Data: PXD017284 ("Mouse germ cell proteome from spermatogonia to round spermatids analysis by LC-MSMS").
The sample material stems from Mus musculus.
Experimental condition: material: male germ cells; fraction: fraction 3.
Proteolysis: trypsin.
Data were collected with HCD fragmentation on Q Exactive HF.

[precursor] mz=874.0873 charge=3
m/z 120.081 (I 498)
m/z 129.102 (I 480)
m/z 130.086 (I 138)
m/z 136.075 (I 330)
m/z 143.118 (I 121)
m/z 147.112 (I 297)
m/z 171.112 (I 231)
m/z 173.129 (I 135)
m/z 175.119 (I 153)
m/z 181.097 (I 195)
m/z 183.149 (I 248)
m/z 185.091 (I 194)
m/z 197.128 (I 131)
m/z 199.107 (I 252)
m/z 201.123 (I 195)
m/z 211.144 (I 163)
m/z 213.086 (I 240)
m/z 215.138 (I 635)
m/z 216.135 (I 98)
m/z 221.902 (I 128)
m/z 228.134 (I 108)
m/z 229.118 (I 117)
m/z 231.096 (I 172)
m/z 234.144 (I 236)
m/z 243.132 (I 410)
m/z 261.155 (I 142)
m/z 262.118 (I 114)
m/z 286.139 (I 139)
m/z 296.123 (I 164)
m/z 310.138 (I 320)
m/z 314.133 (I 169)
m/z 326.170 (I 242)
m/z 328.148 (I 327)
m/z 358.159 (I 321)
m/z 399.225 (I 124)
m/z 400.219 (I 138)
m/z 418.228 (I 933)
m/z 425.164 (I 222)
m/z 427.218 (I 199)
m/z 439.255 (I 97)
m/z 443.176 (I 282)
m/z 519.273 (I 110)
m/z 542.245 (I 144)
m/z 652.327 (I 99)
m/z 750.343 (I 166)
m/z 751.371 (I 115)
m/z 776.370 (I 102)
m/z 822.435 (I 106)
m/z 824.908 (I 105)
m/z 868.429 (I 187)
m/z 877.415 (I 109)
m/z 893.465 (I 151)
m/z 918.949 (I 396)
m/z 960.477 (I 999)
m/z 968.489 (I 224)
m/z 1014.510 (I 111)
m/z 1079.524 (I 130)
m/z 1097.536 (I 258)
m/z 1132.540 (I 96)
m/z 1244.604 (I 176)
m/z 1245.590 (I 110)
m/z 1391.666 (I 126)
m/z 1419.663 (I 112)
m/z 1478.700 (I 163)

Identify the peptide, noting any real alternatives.
LEDPTEVTSGLSFFHPIC(cam)ATPSSK
Posterior probability: 0.99
Alternatives: none close

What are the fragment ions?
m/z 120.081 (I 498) imm. F
m/z 129.102 (I 480) y1-H2O
m/z 130.086 (I 138) y1-NH3
m/z 136.075 (I 330) unassigned
m/z 143.118 (I 121) internal GL-CO
m/z 147.112 (I 297) y1
m/z 171.112 (I 231) internal GL
m/z 173.129 (I 135) internal VT-CO
m/z 175.119 (I 153) unassigned
m/z 181.097 (I 195) internal PT-H2O
m/z 183.149 (I 248) internal PI-CO
m/z 185.091 (I 194) internal PS
m/z 197.128 (I 131) unassigned
m/z 199.107 (I 252) internal PT
m/z 201.123 (I 195) internal VT
m/z 211.144 (I 163) internal PI
m/z 213.086 (I 240) internal DP
m/z 215.138 (I 635) a2
m/z 216.135 (I 98) y2-H2O
m/z 221.902 (I 128) unassigned
m/z 228.134 (I 108) unassigned
m/z 229.118 (I 117) internal EV
m/z 231.096 (I 172) internal TE
m/z 234.144 (I 236) y2
m/z 243.132 (I 410) b2
m/z 261.155 (I 142) unassigned
m/z 262.118 (I 114) unassigned
m/z 286.139 (I 139) internal TPS
m/z 296.123 (I 164) internal DPT-H2O
m/z 310.138 (I 320) internal PTE-H2O
m/z 314.133 (I 169) internal DPT
m/z 326.170 (I 242) unassigned
m/z 328.148 (I 327) internal PTE
m/z 358.159 (I 321) b3
m/z 399.225 (I 124) unassigned
m/z 400.219 (I 138) y4-H2O
m/z 418.228 (I 933) y4
m/z 425.164 (I 222) unassigned
m/z 427.218 (I 199) internal PTEV
m/z 439.255 (I 97) unassigned
m/z 443.176 (I 282) internal EDPT
m/z 519.273 (I 110) y5
m/z 542.245 (I 144) unassigned
m/z 652.327 (I 99) unassigned
m/z 750.343 (I 166) y7
m/z 751.371 (I 115) unassigned
m/z 776.370 (I 102) unassigned
m/z 822.435 (I 106) unassigned
m/z 824.908 (I 105) y15²⁺
m/z 868.429 (I 187) y16²⁺
m/z 877.415 (I 109) unassigned
m/z 893.465 (I 151) unassigned
m/z 918.949 (I 396) y17²⁺
m/z 960.477 (I 999) y9
m/z 968.489 (I 224) y18²⁺
m/z 1014.510 (I 111) unassigned
m/z 1079.524 (I 130) y10-H2O
m/z 1097.536 (I 258) y10
m/z 1132.540 (I 96) unassigned
m/z 1244.604 (I 176) y11
m/z 1245.590 (I 110) unassigned
m/z 1391.666 (I 126) y12
m/z 1419.663 (I 112) unassigned
m/z 1478.700 (I 163) y13

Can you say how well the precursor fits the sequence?
theoretical_mz=874.0915; error=-4.8 ppm.